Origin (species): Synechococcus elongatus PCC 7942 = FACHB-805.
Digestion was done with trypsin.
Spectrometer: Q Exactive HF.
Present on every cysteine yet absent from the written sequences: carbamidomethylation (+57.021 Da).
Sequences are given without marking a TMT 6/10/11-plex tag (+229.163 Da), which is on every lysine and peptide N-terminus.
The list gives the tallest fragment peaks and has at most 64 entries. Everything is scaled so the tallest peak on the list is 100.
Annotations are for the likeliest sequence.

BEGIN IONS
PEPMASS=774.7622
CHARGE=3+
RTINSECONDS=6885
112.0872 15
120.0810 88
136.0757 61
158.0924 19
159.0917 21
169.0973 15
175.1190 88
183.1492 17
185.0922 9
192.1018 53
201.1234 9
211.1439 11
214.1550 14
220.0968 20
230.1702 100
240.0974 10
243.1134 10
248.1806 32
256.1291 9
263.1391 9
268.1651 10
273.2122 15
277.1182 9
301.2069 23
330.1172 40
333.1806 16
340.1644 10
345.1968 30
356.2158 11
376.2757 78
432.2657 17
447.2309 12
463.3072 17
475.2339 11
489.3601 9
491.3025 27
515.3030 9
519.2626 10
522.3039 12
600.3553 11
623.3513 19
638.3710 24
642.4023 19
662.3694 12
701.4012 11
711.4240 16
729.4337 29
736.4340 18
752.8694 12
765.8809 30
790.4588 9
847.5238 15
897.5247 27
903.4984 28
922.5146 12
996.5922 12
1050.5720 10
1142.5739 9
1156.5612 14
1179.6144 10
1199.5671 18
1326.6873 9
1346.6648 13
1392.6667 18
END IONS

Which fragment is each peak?
175.1190 = y1, 522.3039 = y4, 623.3513 = y5, 736.4340 = y6, 922.5146 = y7, 1050.5720 = y8, 1179.6144 = y9, 1326.6873 = y10, 432.2657 = b2, 642.4023 = b4, 729.4337 = b5, 897.5247 = b7, 996.5922 = b8, 158.0924 = y1-NH3, 711.4240 = b5-H2O, 256.1291 = int(SPA), 268.1651 = int(PAV), 112.0872 = R-NH3 immonium, 120.0810 = F immonium, 136.0757 = Y immonium, 159.0917 = W immonium, 230.1702 = cleaved tag

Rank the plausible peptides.
1. TTPISPAVFEQWLTAYLR 99%

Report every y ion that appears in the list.
y1, y4, y5, y6, y7, y8, y9 and y10.

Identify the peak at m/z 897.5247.
The peak at m/z 897.5247 comes from b7, that is, the first 7 residues (TTPISPA), charge 1+.